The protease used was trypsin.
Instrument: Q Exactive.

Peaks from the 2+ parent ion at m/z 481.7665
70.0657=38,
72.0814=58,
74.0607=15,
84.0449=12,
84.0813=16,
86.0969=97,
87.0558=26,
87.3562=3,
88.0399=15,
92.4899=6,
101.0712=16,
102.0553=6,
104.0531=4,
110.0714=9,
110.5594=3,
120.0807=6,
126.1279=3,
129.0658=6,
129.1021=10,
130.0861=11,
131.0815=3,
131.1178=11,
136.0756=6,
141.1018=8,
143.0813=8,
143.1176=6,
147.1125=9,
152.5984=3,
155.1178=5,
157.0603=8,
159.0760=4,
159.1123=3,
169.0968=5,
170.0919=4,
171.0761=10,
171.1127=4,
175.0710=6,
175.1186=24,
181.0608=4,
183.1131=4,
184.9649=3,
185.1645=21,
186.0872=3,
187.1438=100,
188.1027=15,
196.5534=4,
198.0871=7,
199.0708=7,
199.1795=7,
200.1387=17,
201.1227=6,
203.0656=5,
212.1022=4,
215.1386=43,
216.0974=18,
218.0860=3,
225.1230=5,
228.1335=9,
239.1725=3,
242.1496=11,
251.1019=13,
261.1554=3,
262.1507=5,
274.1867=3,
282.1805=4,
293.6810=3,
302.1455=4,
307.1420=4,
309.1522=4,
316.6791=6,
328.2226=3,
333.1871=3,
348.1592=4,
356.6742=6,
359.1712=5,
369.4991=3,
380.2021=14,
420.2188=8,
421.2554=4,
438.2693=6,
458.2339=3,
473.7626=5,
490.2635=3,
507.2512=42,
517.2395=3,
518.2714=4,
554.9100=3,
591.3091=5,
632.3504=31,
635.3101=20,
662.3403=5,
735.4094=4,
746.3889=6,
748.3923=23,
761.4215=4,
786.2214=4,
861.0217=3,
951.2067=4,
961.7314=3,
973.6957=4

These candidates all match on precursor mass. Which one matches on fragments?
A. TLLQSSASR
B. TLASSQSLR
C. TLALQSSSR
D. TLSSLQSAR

A (TLLQSSASR). How many b and y ions match? 9 for A, 3 for B, 4 for C and 4 for D.

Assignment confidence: 99%
Peak assignments: 74.0607 -> a1, 84.0449 -> Q-NH3 immonium, 86.0969 -> L/I immonium, 101.0712 -> Q immonium, 175.1186 -> y1, 187.1438 -> a2, 215.1386 -> b2, 262.1507 -> y2, 309.1522 -> y6-H2O^2, 328.2226 -> b3, 333.1871 -> y3, 420.2188 -> y4, 438.2693 -> b4-H2O, 507.2512 -> y5, 635.3101 -> y6, 748.3923 -> y7